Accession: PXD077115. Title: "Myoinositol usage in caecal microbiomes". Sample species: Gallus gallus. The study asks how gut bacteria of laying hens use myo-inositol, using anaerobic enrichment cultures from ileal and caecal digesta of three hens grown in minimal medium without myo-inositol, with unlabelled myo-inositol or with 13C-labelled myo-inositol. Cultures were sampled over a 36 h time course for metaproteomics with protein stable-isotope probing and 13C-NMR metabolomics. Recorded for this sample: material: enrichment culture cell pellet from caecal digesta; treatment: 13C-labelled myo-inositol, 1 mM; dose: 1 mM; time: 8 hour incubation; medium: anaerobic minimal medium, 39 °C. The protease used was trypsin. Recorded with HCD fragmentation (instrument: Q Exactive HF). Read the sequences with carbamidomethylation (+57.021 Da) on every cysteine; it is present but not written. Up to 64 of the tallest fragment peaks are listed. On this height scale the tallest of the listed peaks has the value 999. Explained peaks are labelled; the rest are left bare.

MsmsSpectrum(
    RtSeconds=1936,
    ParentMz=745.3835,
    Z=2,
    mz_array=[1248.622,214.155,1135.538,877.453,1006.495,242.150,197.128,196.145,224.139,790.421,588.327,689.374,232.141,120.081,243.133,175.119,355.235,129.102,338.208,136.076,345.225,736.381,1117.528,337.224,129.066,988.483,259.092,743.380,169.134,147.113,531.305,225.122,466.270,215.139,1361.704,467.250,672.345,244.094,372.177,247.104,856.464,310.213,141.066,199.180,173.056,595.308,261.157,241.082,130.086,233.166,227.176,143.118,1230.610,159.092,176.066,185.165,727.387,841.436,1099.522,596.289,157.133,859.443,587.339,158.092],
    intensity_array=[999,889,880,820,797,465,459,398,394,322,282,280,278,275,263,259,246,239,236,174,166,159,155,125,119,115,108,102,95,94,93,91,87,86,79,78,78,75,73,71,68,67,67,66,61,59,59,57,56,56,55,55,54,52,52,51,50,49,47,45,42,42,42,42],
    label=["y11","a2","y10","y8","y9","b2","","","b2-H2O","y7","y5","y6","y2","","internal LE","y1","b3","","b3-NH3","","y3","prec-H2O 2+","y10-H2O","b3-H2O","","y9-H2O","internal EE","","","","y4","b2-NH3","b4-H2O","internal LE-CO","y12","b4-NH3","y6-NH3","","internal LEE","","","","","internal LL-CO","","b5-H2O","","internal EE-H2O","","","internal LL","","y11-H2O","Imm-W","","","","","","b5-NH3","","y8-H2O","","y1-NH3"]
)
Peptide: QLLEESTTGWIGR
Probability correct: 99%
Chemical formula: C65H104N18O22
Share of listed intensity explained: 76%
Bonds covered: 12 of 12
Source protein: Dipeptidyl peptidase 4 (DPP4, A0A8V0ZN73)
Residues: 339-351
Taxon: Gallus gallus
Precursor neutral mass: 1488.752 Da